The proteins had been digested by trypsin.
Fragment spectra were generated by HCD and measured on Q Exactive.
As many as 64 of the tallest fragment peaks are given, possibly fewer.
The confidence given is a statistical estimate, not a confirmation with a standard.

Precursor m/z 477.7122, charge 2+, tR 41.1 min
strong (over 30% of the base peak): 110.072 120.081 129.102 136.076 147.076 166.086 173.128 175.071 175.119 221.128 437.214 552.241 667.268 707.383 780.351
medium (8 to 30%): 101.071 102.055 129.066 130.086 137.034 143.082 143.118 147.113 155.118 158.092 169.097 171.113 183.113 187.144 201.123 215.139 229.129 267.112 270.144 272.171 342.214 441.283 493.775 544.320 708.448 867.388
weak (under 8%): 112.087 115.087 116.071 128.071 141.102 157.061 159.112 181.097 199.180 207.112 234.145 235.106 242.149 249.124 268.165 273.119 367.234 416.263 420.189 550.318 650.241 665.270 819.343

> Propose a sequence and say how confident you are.
1. SSLN[+0.9840]DFDR (confidence 99%)

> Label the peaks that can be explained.
y1 at 175.119 | y3 at 437.214 | y4 at 552.241 | y5 at 667.268 | y6 at 780.351 | y7 at 867.388 | b2 at 175.071 | y1-NH3 at 158.092 | y2-NH3 at 273.119 | y3-NH3 at 420.189 | y5-NH3 at 650.241 | b2-H2O at 157.061 | b3-H2O at 270.144 | a2 at 147.076 | int SL-CO at 173.128 | int SL-H2O at 183.113 | int SL at 201.123 | Imm-R-NH3 at 112.087 | Imm-F at 120.081

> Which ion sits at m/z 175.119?
You are looking at y1 at m/z 175.119, which corresponds to the last residue (R), charge 1+.